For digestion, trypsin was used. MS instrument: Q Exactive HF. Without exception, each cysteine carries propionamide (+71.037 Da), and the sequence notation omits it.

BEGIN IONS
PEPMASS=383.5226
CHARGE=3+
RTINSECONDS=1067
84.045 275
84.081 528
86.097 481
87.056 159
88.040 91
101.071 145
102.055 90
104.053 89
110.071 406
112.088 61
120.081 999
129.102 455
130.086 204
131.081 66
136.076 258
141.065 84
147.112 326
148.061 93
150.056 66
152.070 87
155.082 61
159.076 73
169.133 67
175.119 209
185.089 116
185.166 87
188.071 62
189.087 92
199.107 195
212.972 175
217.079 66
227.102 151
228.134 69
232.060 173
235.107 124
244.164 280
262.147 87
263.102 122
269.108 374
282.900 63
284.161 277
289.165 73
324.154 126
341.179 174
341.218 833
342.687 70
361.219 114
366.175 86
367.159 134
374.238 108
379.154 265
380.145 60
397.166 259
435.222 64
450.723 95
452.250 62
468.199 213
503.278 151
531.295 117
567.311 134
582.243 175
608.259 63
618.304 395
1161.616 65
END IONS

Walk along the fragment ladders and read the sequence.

The precursor appears at m/z 383.5226 with charge 3+; its neutral mass is 1147.546 Da.

y ladder, read from the C-terminal end, beginning with water plus a proton (19.018):
y1 147.112: +128.094 = K
y2 244.164: +97.052 = P
y3 341.218: +97.054 = P
y5 567.311: +226.093 = a gap that fits E + P (order open)
Intact peptide (MH+) less the final y ion: 581.24 = unidentified residues

b series (read from the N-terminus; start 1.007, a proton):
b2 269.108: +268.101 = a gap that fits H + M (order open)
b3 397.166: +128.058 = Q
b4 468.199: +71.033 = A
b5 582.243: +114.044 = N

These singly charged ions give only part of the sequence: <gap 268.101>QAN<gap 226.093>PPK.

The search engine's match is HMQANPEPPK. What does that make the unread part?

Gap 268.101 -> HM (268.099)
Gap 226.093 -> PE (226.095)
Its calculated mass is 1147.544 Da, and the precursor gives 1147.546.

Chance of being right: 0.99
Assigned peaks:
m/z 147.112: y1
m/z 244.164: y2
m/z 341.218: y3
m/z 567.311: y5
m/z 284.161: y5^2
m/z 341.179: y6^2
m/z 269.108: b2
m/z 397.166: b3
m/z 468.199: b4
m/z 582.243: b5
m/z 129.102: y1-18
m/z 130.086: y1-17
m/z 452.250: y4-18
m/z 379.154: b3-18
m/z 380.145: b3-17
m/z 324.154: int(PEP)
m/z 84.045: imm(E-18)
m/z 84.081: imm(K-17)
m/z 87.056: imm(N)
m/z 101.071: imm(Q)
m/z 102.055: imm(E)
m/z 104.053: imm(M)
m/z 110.071: imm(H)